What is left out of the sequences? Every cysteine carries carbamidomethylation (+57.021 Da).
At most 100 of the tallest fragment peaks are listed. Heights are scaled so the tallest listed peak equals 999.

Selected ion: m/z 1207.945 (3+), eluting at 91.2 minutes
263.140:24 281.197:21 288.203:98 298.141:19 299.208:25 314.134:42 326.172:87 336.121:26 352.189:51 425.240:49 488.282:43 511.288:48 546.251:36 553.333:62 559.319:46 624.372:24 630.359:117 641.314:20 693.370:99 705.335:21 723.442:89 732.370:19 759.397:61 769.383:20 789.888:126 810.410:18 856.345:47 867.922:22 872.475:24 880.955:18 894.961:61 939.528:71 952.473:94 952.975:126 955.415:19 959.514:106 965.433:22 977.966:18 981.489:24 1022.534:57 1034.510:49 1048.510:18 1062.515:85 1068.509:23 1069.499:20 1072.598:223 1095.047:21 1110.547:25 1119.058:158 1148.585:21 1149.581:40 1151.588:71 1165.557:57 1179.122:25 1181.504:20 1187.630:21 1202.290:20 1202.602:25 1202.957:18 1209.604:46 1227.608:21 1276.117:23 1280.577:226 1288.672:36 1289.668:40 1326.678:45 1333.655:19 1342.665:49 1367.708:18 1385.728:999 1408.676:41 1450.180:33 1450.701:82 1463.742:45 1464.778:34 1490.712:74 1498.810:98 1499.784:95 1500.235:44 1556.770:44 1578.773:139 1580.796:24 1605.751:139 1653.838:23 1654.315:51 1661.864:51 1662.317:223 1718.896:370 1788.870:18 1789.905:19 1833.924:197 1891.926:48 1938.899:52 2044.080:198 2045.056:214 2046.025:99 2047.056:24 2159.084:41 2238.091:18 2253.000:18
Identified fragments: 288.203 is y2; 488.282 is y4; 559.319 is y5; 630.359 is y6; 759.397 is y7; 872.475 is y8; 959.514 is y9; 1072.598 is y10; 1187.630 is y11; 1288.672 is y12; 1385.728 is y13; 693.370 is y13 2+; 1498.810 is y14; 1661.864 is y15; 1718.896 is y16; 1833.924 is y17; 2044.080 is y19; 1022.534 is y19 2+; 2159.084 is y20; 1148.585 is y21 2+; 1227.608 is y23 2+; 1662.317 is y31 2+; 299.208 is b3; 511.288 is b5; 624.372 is b6; 723.442 is b7; 1326.678 is b13; 1463.742 is b14; 732.370 is b14 2+; 1578.773 is b15; 789.888 is b15 2+; 894.961 is b17 2+; 952.473 is b18 2+; 1062.515 is b20 2+; 1119.058 is b21 2+; 1367.708 is y13-H2O; 1333.655 is y25-NH3 2+; 281.197 is b3-H2O; 1151.588 is b11-NH3; 1110.547 is b21-NH3 2+; 1209.604 is b23-NH3 2+; 314.134 is int PTD; 326.172 is int PDL; 336.121 is int N(deam)GY; 425.240 is int PDLV; 641.314 is int PDLVTD; 952.975 is b18 2+ iso1; 1289.668 is y12 iso1
Suggested sequence: GIKPDLVTDQTSAHDPLN(deam)GYIPTDLSLEAAAELR (0.99)
Calculated monoisotopic mass: 3620.8210 Da
Bond coverage: 23 of 33
From protein: Urocanate hydratase (hutU, Q1D4A7)
Protein positions: 249-282
Precursor neutral mass: 3620.813 Da
Residues the ladder does not order: G1-K3, P4-D5, T8-T11, S12-A13, P16-L17, A31-E32, L33-R34

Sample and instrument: Material from Myxococcus xanthus DK 1622 was analysed. enzyme=trypsin. Analysis was carried out on Q Exactive.